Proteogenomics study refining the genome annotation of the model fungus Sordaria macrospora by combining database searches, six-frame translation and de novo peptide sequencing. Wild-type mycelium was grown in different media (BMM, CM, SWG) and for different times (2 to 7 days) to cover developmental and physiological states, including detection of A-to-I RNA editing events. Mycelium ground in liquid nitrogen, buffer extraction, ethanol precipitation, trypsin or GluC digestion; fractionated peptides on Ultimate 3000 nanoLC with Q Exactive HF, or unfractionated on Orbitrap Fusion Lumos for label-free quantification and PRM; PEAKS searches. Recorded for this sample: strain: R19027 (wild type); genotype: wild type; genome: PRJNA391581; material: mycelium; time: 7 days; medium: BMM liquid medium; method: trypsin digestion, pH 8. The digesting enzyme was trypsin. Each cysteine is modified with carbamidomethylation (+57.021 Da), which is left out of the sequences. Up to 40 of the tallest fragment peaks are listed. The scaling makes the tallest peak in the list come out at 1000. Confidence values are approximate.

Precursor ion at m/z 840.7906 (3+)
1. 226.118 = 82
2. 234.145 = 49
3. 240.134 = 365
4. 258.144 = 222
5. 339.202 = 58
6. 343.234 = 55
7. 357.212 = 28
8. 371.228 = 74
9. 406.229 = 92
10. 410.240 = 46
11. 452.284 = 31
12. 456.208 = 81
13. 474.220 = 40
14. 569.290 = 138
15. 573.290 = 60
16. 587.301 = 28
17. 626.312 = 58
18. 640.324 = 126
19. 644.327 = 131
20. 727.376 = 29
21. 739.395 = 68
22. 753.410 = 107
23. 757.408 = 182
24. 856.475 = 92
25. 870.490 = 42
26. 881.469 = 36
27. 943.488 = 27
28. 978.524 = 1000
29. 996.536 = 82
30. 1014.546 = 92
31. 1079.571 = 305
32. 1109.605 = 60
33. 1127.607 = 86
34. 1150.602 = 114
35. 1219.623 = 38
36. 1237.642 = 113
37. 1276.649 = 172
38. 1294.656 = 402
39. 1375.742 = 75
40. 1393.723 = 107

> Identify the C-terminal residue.
The residue is lysine (K).

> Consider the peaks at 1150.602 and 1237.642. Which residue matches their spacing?
gap=87.040; residue=serine (S); residue mass=87.032

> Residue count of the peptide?
The peptide has 26 residues.

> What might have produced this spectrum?
1. GSIIN(deam)TASVVALVGSATPQLAYTASK - 90%
2. GSIIN(deam)TAVSVALVGSATPQLAYTASK - 10%
Two adjacent residues could be the other way round.

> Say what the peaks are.
y2	234.145
y4	406.229
y5	569.290
y6	640.324
y7	753.410
y8	881.469
y9	978.524
y10	1079.571
y11	1150.602
y12	1237.642
y13	1294.656
y14	1393.723
b3	258.144
b4	371.228
b6	587.301
b11	1014.546
y12-H2O	1219.623
y13-H2O	1276.649
b3-H2O	240.134
b11-H2O	996.536
b12-H2O	1109.605
a4	343.234
PQ internal	226.118
PQL internal	339.202
ASVV internal	357.212
PQLA internal	410.240